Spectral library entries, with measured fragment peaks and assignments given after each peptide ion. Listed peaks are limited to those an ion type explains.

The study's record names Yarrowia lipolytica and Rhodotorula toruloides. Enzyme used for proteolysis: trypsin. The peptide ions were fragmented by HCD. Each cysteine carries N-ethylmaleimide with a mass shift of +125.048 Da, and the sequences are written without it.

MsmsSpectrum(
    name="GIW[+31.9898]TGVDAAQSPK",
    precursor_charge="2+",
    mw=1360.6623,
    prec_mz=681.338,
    data=[
    (872.45,100.0,"y9"),
    (973.49,75.9,"y10"),
    (716.36,75.1,"y7"),
    (143.12,62.7,"a2"),
    (1191.56,36.4,"y11"),
    (389.18,31.1,"b3"),
    (331.20,27.2,"y3"),
    (244.16,26.5,"y2"),
    (601.33,25.4,"y6"),
    (171.11,25.0,"b2"),
    (815.42,20.0,"y8"),
    (530.29,17.1,"y5"),
    (1174.54,17.0,"y11-NH3"),
    (320.12,13.8,"W[+31.9898]T internal"),
    (459.26,11.5,"y4"),
    (292.13,10.7,"W[+31.9898]T-CO internal"),
    (672.34,9.8,"prec-H2O++"),
    (147.11,9.5,"y1"),
    (1173.54,8.8,"y11-H2O"),
    (587.28,7.4,"y11-H2O++"),
    (129.10,6.2,"y1-H2O"),
    (361.19,6.1,"a3"),
    (441.25,5.2,"y4-H2O"),
    (490.23,5.2,"b4")
]
)
Estimated confidence: 90%

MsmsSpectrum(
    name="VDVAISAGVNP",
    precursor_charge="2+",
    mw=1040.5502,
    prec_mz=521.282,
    data=[
    (544.27,100.0,"y6"),
    (728.39,26.6,"y8"),
    (657.36,22.4,"y7"),
    (215.10,22.2,"b2"),
    (314.17,17.7,"b3"),
    (385.21,17.6,"b4"),
    (827.46,16.0,"y9"),
    (187.11,10.5,"a2"),
    (286.14,10.1,"DVA internal"),
    (399.22,9.9,"DVAI internal"),
    (942.49,9.4,"y10"),
    (526.27,5.4,"y6-H2O"),
    (498.29,4.4,"b5"),
    (357.21,3.5,"a4")
]
)
Estimated confidence: 98%

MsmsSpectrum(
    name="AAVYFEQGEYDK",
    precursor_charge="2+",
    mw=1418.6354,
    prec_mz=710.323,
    data=[
    (1178.50,100.0,"y9"),
    (1015.43,93.9,"y8"),
    (868.37,45.6,"y7"),
    (242.15,32.1,"b3"),
    (611.26,25.3,"y5"),
    (136.07,24.0,"imm(Y)"),
    (120.08,19.9,"imm(F)"),
    (739.32,19.9,"y6"),
    (143.08,12.9,"b2"),
    (1277.57,12.8,"y10"),
    (722.29,11.2,"y6-NH3")
]
)
Estimated confidence: 99%